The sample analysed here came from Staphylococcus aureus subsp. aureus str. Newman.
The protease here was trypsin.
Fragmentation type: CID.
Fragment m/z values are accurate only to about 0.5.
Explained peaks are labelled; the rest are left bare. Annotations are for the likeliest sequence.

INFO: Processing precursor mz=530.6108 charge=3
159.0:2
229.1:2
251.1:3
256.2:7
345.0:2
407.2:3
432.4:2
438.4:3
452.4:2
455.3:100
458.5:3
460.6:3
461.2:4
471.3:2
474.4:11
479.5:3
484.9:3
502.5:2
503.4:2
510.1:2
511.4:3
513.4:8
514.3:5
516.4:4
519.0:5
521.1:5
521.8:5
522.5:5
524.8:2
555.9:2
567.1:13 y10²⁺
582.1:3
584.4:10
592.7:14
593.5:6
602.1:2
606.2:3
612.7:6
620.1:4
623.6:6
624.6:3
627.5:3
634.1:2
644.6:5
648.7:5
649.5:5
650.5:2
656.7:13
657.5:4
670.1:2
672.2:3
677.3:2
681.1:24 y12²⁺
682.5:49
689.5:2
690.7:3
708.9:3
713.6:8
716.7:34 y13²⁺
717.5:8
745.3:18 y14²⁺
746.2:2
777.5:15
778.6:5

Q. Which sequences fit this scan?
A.
1. TGADLTDLSHVYVAK, probability 0.99

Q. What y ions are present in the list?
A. y10, y12, y13 and y14.

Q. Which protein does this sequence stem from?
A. Cell shape-determining protein MreC (mreC, A0A0H3KD55), residues 252 to 266.

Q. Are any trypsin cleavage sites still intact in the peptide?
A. No missed sites.

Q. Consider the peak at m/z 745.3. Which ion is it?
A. m/z 745.3 corresponds to y14²⁺, i.e. the last 14 residues (GADLTDLSHVYVAK), charge 2+.